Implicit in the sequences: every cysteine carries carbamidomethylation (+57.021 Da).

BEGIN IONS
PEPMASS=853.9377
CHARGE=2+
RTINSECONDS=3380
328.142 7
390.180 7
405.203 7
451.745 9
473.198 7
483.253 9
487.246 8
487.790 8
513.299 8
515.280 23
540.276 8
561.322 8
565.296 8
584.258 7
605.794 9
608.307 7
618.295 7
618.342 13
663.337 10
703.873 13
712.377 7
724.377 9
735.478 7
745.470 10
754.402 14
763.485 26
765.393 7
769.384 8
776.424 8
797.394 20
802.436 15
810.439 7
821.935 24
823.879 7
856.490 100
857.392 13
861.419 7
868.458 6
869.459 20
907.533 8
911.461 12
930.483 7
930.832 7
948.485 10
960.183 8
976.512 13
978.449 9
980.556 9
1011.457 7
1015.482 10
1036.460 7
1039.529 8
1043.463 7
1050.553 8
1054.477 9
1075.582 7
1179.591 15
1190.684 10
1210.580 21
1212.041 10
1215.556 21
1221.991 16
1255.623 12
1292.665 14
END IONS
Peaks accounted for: 763.485 [y(7)+], 1179.591 [y(11)+], 1292.665 [y(12)+ +I], 797.394 [y(15)++ +PGM(ox)], 1043.463 [b(10)+], 1255.623 [b(12)+ +LV], 745.470 [y(7)-H2O+], 765.393 [y(15)-CH4SO++], 1015.482 [a(10)+], 821.935 [precursor-CH4SO++]
Proposed peptides:
#1 LPGM(ox)IDEGDVLVFASK | fairly high
Modified residues: oxidation on M4 | Formula: C76H123N17O25S | Theoretical neutral mass: 1705.8597 Da | Explained intensity: 19% | Bonds covered: 6 of 15 | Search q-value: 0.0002 | Measured neutral mass: 1705.861 Da | Order not fixed by the main ion series: P2-M4, D6-D9, L11-V12, F13-K16

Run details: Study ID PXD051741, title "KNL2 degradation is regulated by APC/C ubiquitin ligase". The sample is from Arabidopsis thaliana. Sample details: extract: IgG bead affinity purification, in-gel tryptic digest. Peptides were produced with trypsin as the protease. MS/MS acquired on maXis.